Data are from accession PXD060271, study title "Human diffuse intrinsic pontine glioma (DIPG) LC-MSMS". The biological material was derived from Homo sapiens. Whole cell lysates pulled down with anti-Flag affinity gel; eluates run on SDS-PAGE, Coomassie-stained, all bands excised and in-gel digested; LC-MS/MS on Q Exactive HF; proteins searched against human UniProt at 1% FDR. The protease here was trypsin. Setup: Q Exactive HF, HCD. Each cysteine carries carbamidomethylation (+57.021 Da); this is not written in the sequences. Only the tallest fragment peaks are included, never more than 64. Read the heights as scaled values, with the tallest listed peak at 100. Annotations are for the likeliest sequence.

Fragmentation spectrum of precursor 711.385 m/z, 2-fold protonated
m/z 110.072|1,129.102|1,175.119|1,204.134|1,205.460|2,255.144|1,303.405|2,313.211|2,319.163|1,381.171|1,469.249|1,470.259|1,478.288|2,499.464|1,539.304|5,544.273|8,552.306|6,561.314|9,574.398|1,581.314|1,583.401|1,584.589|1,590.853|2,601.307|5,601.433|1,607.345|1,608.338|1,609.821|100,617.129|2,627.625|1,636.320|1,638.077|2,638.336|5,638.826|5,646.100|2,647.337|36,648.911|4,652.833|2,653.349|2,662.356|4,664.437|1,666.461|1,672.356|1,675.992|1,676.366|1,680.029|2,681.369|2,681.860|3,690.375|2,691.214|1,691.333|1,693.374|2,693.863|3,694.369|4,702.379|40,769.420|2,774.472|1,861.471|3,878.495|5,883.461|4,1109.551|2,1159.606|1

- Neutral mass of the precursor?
  1420.755 Da, the result of (m/z minus 1.00728) times 2.

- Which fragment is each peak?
  y2: 204.134
y3: 319.163
y5: 544.273
y7: 769.420
y8: 883.461
y10: 1109.551
b2: 313.211
b4: 539.304
b5: 653.349
b7: 878.495
b9^2: 552.306
b10^2: 609.821
b11^2: 638.336
y1-H2O: 129.102
b5-NH3: 636.320
b7-NH3: 861.471
b10-NH3^2: 601.307
parent-H2O^2: 702.379

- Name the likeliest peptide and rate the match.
  RRPENPKPQDGK (confidence 99%)